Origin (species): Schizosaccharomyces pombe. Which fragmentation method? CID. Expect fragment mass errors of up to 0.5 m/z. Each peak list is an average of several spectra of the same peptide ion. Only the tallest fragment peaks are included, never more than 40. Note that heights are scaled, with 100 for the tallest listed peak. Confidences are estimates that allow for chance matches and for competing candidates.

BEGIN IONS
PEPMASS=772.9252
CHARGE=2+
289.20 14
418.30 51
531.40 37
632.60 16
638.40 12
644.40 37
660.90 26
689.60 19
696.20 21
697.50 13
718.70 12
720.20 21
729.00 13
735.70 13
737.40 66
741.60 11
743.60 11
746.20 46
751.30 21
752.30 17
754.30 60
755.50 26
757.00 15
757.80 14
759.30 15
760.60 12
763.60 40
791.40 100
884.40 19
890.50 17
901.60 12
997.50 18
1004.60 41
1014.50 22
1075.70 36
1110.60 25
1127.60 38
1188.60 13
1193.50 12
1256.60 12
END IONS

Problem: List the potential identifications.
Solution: INELANVFLIENR
P(correct): 99%

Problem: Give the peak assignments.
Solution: 791.40 is y6 | 737.40 is b7-NH3 | 754.30 is b7 | 418.30 is y3 | 1004.60 is y8 | 763.60 is p-H2O 2+ | 1127.60 is b10 | 531.40 is y4 | 644.40 is y5 | 1075.70 is y9 | 1110.60 is b10-NH3 | 1014.50 is b9 | 884.40 is b8-NH3 | 997.50 is b9-NH3 | 890.50 is y7 | 289.20 is y2 | 1188.60 is y10 | 901.60 is b8 | 638.40 is b6-NH3 | 1256.60 is b11

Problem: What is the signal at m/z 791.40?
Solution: The peak at m/z 791.40 comes from y6, that is, the last 6 residues (FLIENR), charge 1+.